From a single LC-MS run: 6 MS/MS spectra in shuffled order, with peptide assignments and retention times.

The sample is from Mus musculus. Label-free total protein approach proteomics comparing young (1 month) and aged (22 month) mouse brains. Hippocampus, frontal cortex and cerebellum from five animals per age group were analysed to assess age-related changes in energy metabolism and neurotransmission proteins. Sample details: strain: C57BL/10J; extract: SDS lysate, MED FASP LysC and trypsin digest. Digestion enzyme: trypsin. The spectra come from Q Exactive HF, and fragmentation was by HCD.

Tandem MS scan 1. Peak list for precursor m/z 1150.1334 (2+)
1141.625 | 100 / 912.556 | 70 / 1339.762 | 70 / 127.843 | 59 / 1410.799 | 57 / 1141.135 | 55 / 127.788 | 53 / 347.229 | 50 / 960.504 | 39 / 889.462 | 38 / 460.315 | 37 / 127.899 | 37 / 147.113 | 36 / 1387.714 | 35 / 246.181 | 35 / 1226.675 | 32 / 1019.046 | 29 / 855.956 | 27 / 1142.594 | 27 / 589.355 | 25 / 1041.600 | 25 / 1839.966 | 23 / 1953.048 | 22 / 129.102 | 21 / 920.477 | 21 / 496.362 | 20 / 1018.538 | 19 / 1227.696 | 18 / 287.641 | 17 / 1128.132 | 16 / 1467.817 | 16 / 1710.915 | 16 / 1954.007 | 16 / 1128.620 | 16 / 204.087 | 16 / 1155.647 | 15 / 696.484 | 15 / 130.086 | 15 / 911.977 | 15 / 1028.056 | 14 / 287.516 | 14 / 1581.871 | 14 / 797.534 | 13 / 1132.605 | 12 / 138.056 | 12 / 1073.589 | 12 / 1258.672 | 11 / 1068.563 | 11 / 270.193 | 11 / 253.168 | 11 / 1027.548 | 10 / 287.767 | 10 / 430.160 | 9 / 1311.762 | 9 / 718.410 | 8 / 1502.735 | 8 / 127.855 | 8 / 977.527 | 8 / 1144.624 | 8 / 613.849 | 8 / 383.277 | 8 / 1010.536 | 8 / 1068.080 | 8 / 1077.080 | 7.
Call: IRLISLTDENALAGNEELTVK
ID confidence: 0.99
Could also be: none found
Fragment ions:
129.102 y_1-H2O
130.086 y_1-NH3
147.113 y_1
246.181 y_2
253.168 b_2-NH3
270.193 b_2
347.229 y_3
383.277 b_3
430.160 int DENA
460.315 y_4
496.362 b_4
589.355 y_5
613.849 b_11(2+)
696.484 b_6
718.410 y_6
797.534 b_7
855.956 b_16(2+)
889.462 y_8
911.977 b_17-NH3(2+)
912.556 b_8
920.477 b_17(2+)
960.504 y_9
1018.538 b_19-H2O(2+)
1019.046 b_19-NH3(2+)
1027.548 b_19(2+)
1028.056 b_19(2+) isotope
1041.600 b_9
1068.080 b_20-H2O(2+)
1068.563 b_20-NH3(2+)
1073.589 y_10
1077.080 b_20(2+)
1141.135 prec-H2O(2+)
1141.625 prec-NH3(2+)
1144.624 y_11
1155.647 b_10
1226.675 b_11
1258.672 y_12
1311.762 a_12
1339.762 b_12
1387.714 y_13
1410.799 b_13
1467.817 b_14
1502.735 y_14
1581.871 b_15
1710.915 b_16
1839.966 b_17
1953.048 b_18
Recorded at 90.4 min

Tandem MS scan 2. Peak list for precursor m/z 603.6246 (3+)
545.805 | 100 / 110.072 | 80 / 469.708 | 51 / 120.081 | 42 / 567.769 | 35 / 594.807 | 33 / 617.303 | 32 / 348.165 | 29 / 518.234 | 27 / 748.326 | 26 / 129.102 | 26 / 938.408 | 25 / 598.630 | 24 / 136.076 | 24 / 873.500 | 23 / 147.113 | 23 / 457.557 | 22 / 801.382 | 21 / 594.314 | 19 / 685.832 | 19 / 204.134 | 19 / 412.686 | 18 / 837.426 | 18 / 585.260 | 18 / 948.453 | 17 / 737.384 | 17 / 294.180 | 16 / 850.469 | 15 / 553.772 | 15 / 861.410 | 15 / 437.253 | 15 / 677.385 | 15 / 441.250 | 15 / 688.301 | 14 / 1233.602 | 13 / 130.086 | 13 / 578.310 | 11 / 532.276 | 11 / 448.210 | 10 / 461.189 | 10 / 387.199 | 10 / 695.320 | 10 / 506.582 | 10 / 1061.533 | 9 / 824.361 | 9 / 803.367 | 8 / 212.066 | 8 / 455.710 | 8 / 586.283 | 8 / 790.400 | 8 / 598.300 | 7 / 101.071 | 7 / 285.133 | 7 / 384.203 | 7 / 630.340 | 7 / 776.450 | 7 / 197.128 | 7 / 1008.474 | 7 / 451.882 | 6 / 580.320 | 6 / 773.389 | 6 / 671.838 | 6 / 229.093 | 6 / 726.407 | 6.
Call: DNSTRNIFIYHEDGK
ID confidence: 0.99
Could also be: none found
Fragment ions:
110.072 immonium H
120.081 immonium F
129.102 y_1-H2O
130.086 y_1-NH3
136.076 immonium Y
147.113 y_1
204.134 y_2
212.066 b_2-H2O
585.260 y_5
688.301 b_6
748.326 y_6
773.389 a_7
790.400 y_13(2+)
801.382 b_7
803.367 b_13(2+)
861.410 y_7
948.453 b_8
1008.474 y_8
1061.533 b_9
Recorded at 50.4 min

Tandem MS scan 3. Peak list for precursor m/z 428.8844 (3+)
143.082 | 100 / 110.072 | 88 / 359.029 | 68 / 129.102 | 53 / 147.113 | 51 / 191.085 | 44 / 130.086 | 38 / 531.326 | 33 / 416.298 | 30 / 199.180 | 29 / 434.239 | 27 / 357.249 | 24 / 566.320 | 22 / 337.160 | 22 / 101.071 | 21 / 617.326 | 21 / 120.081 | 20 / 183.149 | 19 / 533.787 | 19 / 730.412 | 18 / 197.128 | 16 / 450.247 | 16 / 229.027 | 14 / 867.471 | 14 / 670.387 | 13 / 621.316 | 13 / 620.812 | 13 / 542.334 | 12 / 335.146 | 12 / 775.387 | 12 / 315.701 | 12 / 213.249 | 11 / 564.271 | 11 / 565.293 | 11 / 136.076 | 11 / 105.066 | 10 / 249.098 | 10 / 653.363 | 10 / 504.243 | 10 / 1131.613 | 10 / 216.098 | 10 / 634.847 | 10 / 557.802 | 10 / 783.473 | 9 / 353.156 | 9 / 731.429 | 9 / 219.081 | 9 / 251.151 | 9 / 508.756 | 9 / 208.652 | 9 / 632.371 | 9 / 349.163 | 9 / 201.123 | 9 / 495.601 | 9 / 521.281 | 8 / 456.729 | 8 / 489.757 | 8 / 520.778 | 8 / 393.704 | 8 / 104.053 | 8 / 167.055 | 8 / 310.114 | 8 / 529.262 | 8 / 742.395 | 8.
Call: SMAQHLIENNK
ID confidence: 0.99
Could also be: none found
Fragment ions:
101.071 immonium Q
104.053 immonium M
110.072 immonium H
129.102 y_1-H2O
130.086 y_1-NH3
147.113 y_1
191.085 a_2
219.081 b_2
434.239 y_7(2+)
450.247 int AQHL
489.757 y_8-NH3(2+)
504.243 y_4
533.787 y_9(2+)
617.326 y_5
730.412 y_6
867.471 y_7
Probable co-eluting peptide: ILSQHPNHLQGQPIK [z=4] - y_3 357.249, y_5 542.334, y_6 670.387, y_7 783.473
Recorded at 32.9 min

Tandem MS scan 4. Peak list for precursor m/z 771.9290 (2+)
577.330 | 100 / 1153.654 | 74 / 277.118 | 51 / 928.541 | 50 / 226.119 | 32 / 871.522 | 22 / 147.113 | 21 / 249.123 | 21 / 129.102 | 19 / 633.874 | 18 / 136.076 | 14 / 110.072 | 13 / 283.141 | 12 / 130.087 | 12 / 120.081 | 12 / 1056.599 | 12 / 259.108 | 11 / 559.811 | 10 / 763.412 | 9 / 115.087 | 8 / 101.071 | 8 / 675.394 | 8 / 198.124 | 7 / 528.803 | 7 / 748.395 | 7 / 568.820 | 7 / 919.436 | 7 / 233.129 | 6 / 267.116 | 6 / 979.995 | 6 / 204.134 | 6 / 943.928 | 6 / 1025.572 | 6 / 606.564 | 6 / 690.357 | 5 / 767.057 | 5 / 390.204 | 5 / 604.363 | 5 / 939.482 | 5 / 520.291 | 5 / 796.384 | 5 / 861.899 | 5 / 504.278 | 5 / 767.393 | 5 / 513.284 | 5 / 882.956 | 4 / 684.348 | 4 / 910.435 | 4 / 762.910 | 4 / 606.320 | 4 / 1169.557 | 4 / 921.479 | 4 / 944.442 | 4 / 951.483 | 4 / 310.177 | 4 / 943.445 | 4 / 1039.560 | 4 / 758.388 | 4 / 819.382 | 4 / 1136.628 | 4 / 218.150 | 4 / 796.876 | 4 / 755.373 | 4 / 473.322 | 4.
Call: EFLPQGPVAMRVAK
ID confidence: 0.99
Could also be: none found
Fragment ions:
101.071 immonium Q
120.081 immonium F
129.102 y_1-H2O
130.087 y_1-NH3
147.113 y_1
198.124 int PQ-CO
218.150 y_2
226.119 int PQ
249.123 a_2
259.108 b_2-H2O
277.118 b_2
283.141 int PQG
390.204 b_3
473.322 y_4
520.291 y_10-NH3(2+)
528.803 y_10(2+)
568.820 y_11-NH3(2+)
577.330 y_11(2+)
604.363 y_5
633.874 y_12(2+)
675.394 y_6
690.357 b_13-NH3(2+)
763.412 prec-NH3(2+)
871.522 y_8
921.479 b_9-H2O
928.541 y_9
939.482 b_9
1039.560 y_10-NH3
1056.599 y_10
1136.628 y_11-NH3
1153.654 y_11
Recorded at 70.5 min

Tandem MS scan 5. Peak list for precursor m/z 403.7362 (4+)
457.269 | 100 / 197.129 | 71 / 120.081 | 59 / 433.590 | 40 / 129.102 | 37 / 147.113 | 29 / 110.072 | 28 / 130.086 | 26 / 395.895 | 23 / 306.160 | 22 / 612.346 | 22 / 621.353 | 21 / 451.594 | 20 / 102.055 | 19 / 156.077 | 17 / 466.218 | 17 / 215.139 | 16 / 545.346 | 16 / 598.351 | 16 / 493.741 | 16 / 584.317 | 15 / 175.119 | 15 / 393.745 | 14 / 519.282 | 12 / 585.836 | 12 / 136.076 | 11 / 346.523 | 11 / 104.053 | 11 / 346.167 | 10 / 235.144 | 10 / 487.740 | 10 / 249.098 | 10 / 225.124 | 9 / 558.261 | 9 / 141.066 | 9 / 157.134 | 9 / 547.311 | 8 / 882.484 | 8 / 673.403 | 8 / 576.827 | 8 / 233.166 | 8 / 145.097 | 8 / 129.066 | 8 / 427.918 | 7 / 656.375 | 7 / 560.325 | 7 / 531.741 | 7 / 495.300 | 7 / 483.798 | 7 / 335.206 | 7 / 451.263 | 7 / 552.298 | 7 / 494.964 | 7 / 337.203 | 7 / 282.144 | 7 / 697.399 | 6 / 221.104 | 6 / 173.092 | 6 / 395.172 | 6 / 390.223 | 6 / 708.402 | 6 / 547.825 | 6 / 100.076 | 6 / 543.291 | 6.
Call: ELALRNELIRQEK
ID confidence: 0.99
Could also be: none found
Fragment ions:
102.055 a_1
129.102 y_1-H2O
130.086 y_1-NH3
147.113 y_1
215.139 a_2
225.124 b_2-H2O
337.203 y_5(2+)
393.745 y_6(2+)
395.895 y_9(3+)
433.590 y_10(3+)
457.269 y_11(3+)
494.964 y_12(3+)
495.300 y_12(3+) isotope
543.291 y_4-NH3
656.375 y_5-NH3
673.403 y_5
697.399 b_6
Recorded at 50.9 min

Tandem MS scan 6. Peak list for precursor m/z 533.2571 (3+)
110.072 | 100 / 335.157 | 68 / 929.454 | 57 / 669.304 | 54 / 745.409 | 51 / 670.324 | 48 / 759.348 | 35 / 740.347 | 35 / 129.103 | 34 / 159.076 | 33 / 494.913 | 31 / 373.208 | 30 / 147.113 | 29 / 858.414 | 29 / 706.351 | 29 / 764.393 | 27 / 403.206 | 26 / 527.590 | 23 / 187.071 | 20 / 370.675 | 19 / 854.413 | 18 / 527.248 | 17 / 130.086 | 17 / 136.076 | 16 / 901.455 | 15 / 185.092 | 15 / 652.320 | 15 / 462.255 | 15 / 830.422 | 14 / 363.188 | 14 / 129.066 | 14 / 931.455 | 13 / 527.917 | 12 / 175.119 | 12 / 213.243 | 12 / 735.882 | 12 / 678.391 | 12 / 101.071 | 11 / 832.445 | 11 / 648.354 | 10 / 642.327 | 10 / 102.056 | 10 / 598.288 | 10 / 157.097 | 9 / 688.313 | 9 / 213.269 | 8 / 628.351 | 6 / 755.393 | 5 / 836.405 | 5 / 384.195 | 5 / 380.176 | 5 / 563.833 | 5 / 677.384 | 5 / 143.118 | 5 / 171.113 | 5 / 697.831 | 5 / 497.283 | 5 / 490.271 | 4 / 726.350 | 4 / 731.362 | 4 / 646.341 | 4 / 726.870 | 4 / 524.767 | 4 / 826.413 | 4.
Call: DACLREAVAHENNR
ID confidence: 0.99
Could also be: none found
Fragment ions:
102.056 immonium E
110.072 immonium H
143.118 int AV-CO
159.076 a_2
171.113 int AV
175.119 y_1
187.071 b_2
335.157 y_5(2+)
370.675 y_6(2+)
380.176 b_7(2+)
403.206 y_3
494.913 y_13(3+)
527.248 prec-H2O(3+)
527.590 prec-NH3(3+)
598.288 b_11(2+)
646.341 y_11-NH3(2+)
669.304 y_5
688.313 b_6
697.831 y_12-NH3(2+)
706.351 y_12(2+)
740.347 y_6
759.348 b_7
830.422 a_8
858.414 b_8
901.455 a_9
929.454 b_9
Probable co-eluting peptide: AGGGRPSSPSPSVVSEK [z=3] - b_2 129.066, y_1 147.113, y_3 363.188, y_4 462.255, y_6 648.354, b_8 670.324, y_7 745.409, y_8 832.445, b_10 854.413
Recorded at 29.8 min